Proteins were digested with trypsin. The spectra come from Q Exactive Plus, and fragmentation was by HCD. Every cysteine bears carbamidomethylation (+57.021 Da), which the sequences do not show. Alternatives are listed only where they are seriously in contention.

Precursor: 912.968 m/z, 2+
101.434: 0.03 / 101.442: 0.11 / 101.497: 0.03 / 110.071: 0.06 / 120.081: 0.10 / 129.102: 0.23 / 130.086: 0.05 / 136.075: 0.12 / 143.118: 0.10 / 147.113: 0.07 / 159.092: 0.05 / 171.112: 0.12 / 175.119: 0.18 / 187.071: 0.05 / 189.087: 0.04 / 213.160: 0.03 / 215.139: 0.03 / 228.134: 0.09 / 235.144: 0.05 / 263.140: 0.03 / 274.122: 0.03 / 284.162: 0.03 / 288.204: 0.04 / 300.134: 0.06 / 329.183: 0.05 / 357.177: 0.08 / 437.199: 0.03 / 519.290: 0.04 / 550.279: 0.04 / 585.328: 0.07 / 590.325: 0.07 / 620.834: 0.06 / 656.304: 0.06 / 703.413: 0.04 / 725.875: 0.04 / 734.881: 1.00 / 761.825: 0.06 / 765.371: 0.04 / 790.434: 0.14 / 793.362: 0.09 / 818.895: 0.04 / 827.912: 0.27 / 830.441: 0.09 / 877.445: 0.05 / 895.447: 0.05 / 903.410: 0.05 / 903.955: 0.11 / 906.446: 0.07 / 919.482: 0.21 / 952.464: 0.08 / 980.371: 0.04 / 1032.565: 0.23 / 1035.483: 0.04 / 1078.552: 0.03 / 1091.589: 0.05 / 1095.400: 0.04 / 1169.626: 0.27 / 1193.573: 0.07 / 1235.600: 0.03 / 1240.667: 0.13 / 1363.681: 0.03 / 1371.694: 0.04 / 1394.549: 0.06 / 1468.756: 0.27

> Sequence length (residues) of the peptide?
The peptide is 18 residues long.

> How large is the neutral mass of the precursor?
Neutral mass = 2 × (m/z − 1.00728) = 1823.921 Da.

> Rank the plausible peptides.
AVGEPMAHLESIASSAVR
Est. probability: 99%

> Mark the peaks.
175.119 (y1 +R); 519.290 (y5); 590.325 (y6 +A); 703.413 (y7 +I); 790.434 (y8 +S); 919.482 (y9 +E); 1032.565 (y10 +L); 1169.626 (y11 +H); 1240.667 (y12 +A); 620.834 (y12(2+)); 1371.694 (y13 +M); 1468.756 (y14 +P); 734.881 (y14(2+)); 827.912 (y16(2+) +GE); 877.445 (y17(2+) +V); 171.112 (b2 +AV); 228.134 (b3 +G); 357.177 (b4 +E); 656.304 (b7 +PMA); 793.362 (b8 +H); 906.446 (b9 +L); 1035.483 (b10 +E); 1235.600 (b12 +SI); 725.875 (y14-18(2+)); 143.118 (a2); 329.183 (a4); 765.371 (a8); 903.955 (precursor-18(2+)); 187.071 (int. GE); 437.199 (int. PMAH); 550.279 (int. PMAHL); 110.071 (imm H)

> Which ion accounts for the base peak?
The ion observed at m/z 734.881 is y14(2+). It represents the last 14 residues (PMAHLESIASSAVR), charge 2+.

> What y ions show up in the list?
y1, y5, y6, y7, y8, y9, y10, y11, y12, y13, y14, y16 and y17.

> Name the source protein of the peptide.
Pyruvate kinase (AXG93_3016s1250, A0A176WDE5), residues 435 to 452 (other genes whose proteins hold it: 1).

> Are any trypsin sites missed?
No missed sites.